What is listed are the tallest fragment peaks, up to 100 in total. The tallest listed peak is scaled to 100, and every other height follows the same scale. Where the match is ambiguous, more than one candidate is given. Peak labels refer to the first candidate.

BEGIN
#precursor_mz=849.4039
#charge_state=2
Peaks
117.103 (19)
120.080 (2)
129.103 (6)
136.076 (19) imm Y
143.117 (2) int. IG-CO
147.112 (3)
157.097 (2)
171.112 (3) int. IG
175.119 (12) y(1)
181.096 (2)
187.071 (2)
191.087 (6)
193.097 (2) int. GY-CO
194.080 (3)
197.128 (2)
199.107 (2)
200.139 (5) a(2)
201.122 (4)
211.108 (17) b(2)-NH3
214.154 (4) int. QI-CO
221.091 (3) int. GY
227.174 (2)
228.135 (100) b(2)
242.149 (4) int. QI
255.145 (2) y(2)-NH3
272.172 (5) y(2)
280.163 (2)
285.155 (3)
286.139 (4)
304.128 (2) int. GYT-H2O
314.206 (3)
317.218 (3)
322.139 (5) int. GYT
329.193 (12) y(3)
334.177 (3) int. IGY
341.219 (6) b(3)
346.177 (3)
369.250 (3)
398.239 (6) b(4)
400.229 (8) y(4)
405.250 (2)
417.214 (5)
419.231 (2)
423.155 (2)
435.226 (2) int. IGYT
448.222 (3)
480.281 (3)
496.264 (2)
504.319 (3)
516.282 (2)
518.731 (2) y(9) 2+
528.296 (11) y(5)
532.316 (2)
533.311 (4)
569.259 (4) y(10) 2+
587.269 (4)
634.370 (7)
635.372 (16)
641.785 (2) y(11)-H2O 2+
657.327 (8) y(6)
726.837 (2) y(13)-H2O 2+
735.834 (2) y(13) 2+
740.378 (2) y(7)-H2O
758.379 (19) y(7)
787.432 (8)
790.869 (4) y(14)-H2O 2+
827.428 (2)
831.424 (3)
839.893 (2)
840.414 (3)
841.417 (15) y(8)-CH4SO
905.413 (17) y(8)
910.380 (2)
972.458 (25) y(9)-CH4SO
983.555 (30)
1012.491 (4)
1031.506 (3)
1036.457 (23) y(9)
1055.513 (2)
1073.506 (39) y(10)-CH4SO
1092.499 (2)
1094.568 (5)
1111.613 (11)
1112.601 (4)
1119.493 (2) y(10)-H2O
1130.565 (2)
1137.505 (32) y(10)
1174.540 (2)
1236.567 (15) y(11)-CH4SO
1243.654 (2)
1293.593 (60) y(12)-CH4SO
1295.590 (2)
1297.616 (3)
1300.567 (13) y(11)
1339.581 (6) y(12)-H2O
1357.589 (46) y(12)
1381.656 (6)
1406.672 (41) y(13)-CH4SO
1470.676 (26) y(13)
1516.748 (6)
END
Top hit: VQIGYTMM[Oxidation]TEQAGPR
Reliability: 98%
Modifications: oxidation on M8; Formula: C71H116N20O24S2; Theoretical neutral mass: 1696.7913 Da; Precursor error: +1.2 ppm; Cleavages seen: 13 of 14; Source protein: F420-dependent glucose-6-phosphate dehydrogenase (fgd2, A0ABY3YS27); Taxon: Streptomyces rimosus; Measured neutral mass: 1696.793 Da

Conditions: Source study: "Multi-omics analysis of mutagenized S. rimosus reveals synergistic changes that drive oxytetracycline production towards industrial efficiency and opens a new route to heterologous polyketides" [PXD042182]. The sample comes from Streptomyces rimosus subsp. rimosus. Multi-omics comparison of wild-type Streptomyces rimosus with a classical-mutagenesis oxytetracycline hyperproducer, and a derivative in which the oxytetracycline cluster was deleted, grown in mannitol minimal medium. Label-free proteomes were taken during the oxytetracycline production phase (24 h) in biological triplicates. The runs here are MaxQuant peak-list partitions that each contain spectra from all samples. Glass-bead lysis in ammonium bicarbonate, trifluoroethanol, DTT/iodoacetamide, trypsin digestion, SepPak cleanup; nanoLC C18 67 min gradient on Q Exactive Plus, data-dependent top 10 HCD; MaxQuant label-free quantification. Conditions of this sample: material: cells. enzyme=trypsin. The software merged each recognised isotope cluster into one peak at charge 1.